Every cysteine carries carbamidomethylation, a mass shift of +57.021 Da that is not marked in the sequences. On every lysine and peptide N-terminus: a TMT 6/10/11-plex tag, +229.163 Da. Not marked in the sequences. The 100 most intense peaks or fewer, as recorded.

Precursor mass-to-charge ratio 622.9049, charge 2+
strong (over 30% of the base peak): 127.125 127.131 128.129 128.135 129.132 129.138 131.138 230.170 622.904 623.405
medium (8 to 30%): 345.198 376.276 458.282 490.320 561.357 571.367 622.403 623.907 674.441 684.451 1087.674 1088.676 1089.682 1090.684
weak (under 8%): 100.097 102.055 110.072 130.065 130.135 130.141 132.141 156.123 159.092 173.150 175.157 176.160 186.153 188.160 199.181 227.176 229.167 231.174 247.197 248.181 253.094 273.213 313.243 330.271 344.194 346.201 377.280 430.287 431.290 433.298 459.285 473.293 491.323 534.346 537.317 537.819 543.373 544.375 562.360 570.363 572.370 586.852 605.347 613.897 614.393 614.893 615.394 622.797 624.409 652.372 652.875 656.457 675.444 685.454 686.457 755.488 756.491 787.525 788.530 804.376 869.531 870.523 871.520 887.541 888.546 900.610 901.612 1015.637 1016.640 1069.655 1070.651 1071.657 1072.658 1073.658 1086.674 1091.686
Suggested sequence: DLLLANK (prob. 99%)
Molecular formula: C51[13C]8H103N11[15N]2O15
Monoisotopic mass: 1243.7906 Da
Mass error: +3.8 ppm
Matched intensity: 86%
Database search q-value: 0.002
Protein's organism: Oreochromis niloticus
Measured neutral mass: 1243.795 Da
Order not fixed by the main ion series: none
Fragment matches: 127.125 reporter, 127.131 reporter, 128.129 reporter, 128.135 reporter, 129.132 reporter, 129.138 reporter, 130.135 reporter, 130.141 reporter, 131.138 reporter, 132.141 reporter M+1, 199.181 internal LL-CO, 227.176 internal LL, 230.170 whole tag, 231.174 whole tag M+1, 345.198 b1, 346.201 b1 M+1, 376.276 y1, 377.280 y1 M+1, 430.287 a2, 431.290 a2 M+1, 458.282 b2, 459.285 b2 M+1, 473.293 y2-NH3, 490.320 y2, 491.323 y2 M+1, 543.373 a3, 544.375 a3 M+1, 561.357 y3, 562.360 y3 M+1, 571.367 b3, 572.370 b3 M+1, 613.897 precursor-H2O++, 614.393 precursor-NH3++, 614.893 precursor-NH3++ M+1, 615.394 precursor-NH3++ M+2, 622.904 precursor++, 623.405 precursor++ M+1, 623.907 precursor++ M+2, 624.409 precursor++ M+3, 656.457 a4, 674.441 y4, 675.444 y4 M+1, 684.451 b4, 685.454 b4 M+1, 686.457 b4 M+2, 755.488 b5, 756.491 b5 M+1, 787.525 y5, 788.530 y5 M+1, 869.531 b6, 900.610 y6, 901.612 y6 M+1

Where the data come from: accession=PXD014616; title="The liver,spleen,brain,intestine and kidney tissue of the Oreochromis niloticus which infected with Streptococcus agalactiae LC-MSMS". This one is from Oreochromis niloticus niloticus. Recorded for this sample: fraction: 5. The protease used was trypsin. Spectra were acquired by HCD fragmentation; the instrument was Q Exactive.